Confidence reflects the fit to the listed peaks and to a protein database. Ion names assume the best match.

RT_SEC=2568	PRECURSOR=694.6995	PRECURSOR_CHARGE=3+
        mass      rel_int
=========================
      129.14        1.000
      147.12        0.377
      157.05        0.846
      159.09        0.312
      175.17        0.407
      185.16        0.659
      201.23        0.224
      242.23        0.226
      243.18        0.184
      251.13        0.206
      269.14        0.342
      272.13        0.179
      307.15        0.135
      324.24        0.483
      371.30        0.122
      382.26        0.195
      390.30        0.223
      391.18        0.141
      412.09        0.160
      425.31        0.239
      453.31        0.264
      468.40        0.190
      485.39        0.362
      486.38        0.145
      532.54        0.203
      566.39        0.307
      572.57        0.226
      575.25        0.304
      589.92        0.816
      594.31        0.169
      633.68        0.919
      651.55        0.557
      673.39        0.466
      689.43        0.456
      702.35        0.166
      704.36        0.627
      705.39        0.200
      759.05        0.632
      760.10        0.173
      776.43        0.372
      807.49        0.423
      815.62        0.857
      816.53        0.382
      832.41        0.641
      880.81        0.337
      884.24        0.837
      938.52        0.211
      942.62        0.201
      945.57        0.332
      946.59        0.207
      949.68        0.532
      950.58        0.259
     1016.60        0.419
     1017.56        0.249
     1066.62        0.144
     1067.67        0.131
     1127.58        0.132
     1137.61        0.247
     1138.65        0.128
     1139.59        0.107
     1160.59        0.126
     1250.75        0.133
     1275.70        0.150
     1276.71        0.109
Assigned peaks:
- y1, 147.12
- y4, 390.30
- y6, 575.25
- y7, 704.36
- y8, 832.41
- y9, 945.57
- y10, 1016.60
- y11+++, 382.26
- y12, 1275.70
- y13++, 702.35
- y14++, 759.05
- y15++, 815.62
- y16++, 884.24
- y16+++, 589.92
- y17++, 949.68
- y17+++, 633.68
- b2, 185.16
- b4, 453.31
- b5, 566.39
- b7, 807.49
- b8, 938.52
- b9, 1066.62
- b10, 1137.61
- b11, 1250.75
- y1-H2O, 129.14
- y11-NH3, 1127.58
- a4, 425.31
- y7 isotope, 705.39
- y9 isotope, 946.59
- y10 isotope, 1017.56
- b10 isotope, 1138.65
- y12 isotope, 1276.71
Sequence: AIMHLLQMQALKEGQGGEK
Estimated confidence: 99%
Calculated mass: 2081.0762 Da
Mass error: +0.2 ppm
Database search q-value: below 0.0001
Protein's organism: Homo sapiens
Observed mass: 2081.077 Da
Residues the ladder does not order: A1-I2, G14-Q15, G16-E18

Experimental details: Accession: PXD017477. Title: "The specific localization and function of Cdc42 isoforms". Material from Homo sapiens was analysed. Experimental condition: strain: HEK; material: cell lysate; extract: GFP-Trap immunoprecipitation, on-bead trypsin/LysC digest; time: 2 days after transfection. Enzyme used for proteolysis: trypsin. Acquisition details: instrument Orbitrap Fusion, fragmentation HCD. Fragment tolerance: 0.5 m/z.